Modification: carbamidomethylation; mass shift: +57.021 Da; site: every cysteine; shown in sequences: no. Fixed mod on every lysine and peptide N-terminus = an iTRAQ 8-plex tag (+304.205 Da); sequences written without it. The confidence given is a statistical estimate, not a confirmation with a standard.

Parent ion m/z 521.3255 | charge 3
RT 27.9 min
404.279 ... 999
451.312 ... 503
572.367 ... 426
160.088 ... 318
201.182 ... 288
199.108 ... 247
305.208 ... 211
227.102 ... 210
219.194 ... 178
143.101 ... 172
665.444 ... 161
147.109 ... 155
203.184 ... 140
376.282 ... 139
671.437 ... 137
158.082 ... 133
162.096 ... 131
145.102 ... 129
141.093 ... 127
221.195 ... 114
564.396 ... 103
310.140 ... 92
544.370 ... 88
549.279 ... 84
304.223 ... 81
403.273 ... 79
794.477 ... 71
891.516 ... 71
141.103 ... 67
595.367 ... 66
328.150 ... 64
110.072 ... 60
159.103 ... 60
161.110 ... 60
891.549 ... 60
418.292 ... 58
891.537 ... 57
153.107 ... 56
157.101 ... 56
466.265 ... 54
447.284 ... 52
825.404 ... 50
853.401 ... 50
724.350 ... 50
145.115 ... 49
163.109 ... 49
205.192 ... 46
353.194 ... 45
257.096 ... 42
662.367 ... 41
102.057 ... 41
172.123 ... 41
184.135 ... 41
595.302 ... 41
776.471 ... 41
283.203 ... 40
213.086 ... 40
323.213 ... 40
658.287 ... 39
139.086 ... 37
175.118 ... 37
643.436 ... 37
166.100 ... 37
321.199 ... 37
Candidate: VPAVPETLK - high
PTMs: only the fixed ones | Calculated mass: 1560.9701 Da | Precursor mass error: -9.8 ppm | Bond coverage: 7 of 8 | Protein match: Large ribosomal subunit protein uL30 (Rpl7, P14148) | Position in protein: 33-41 | Taxon: Mus musculus | Measured neutral mass: 1560.955 Da
Peak assignments: cleaved tag (305.208) | int. PET-H2O (310.140) | int. PET (328.150) | a1 (376.282) | b1 (404.279) | y1 (451.312) | a3 (544.370) | y2 (564.396) | b3 (572.367) | int. PAVPET (595.302) | a4 (643.436) | y3 (665.444) | b4 (671.437) | y4-H2O (776.471) | y4 (794.477) | y5 (891.549)

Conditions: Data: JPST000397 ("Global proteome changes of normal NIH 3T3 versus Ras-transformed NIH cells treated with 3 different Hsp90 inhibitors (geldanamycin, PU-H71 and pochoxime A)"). Species: Mus musculus. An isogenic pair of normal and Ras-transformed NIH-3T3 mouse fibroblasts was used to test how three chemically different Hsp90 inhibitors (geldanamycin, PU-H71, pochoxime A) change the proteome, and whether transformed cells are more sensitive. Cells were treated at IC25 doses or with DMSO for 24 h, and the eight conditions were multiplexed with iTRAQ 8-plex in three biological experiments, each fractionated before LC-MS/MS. Experimental condition: material: cultured fibroblast cells; time: 24 h treatment; medium: DMEM with 10% fetal bovine serum; mixed in run: normal NIH-3T3 and Ras-transformed NIH-3T3 cells treated with vehicle (DMSO), geldanamycin, PU-H71 or pochoxime A. Enzyme: trypsin. The peptides were measured on TripleTOF 5600.